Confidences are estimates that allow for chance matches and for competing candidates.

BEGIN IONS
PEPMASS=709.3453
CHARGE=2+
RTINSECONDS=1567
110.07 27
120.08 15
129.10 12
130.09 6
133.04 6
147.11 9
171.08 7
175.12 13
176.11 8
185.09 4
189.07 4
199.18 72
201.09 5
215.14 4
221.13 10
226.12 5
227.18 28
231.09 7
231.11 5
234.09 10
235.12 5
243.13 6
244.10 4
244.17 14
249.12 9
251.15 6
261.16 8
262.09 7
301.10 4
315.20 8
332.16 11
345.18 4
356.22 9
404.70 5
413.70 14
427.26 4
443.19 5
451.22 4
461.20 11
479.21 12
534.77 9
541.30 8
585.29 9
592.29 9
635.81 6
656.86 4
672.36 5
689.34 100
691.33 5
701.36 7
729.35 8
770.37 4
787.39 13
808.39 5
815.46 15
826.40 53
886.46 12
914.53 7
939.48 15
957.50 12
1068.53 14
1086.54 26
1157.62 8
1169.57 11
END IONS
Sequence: FTTEIHPSC[Carbamidomethyl]VAR, 0.90
PTMs: carbamidomethylation on C9
Elemental formula: C61H96N18O19S
Calculated mass: 1416.6820 Da
Precursor mass error: -4.2 ppm
Backbone bonds with an ion: 8 of 11
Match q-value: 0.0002
Source protein: Ephrin type-A receptor 2 (Epha2, Q03145)
What each peak is:
175.12: y1 +R
689.34: y6
345.18: y6²⁺
939.48: y8 +IH
1068.53: y9 +E
534.77: y9²⁺
1169.57: y10 +T
585.29: y10²⁺
635.81: y11²⁺ +T
249.12: b2 +FT
479.21: b4 +TE
592.29: b5 +I
729.35: b6 +H
826.40: b7 +P
413.70: b7²⁺
231.11: b2-H2O
332.16: b3-H2O
461.20: b4-H2O
808.39: b7-H2O
404.70: b7-H2O²⁺
221.13: a2
451.22: a4
701.36: a6
185.09: int PS
215.14: int EI-CO
235.12: int HP
243.13: int EI
251.15: int IH
110.07: imm. H
120.08: imm. F
133.04: imm. C(cam)

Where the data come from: Species in the dataset: Homo sapiens and Mus musculus. Sample details: strain: 4T1 (breast cancer cell line); material: exosomes from cell culture supernatant; extract: sequential ultracentrifugation, tryptic digest. The proteins underwent trypsin digestion. Fragmentation was carried out by HCD.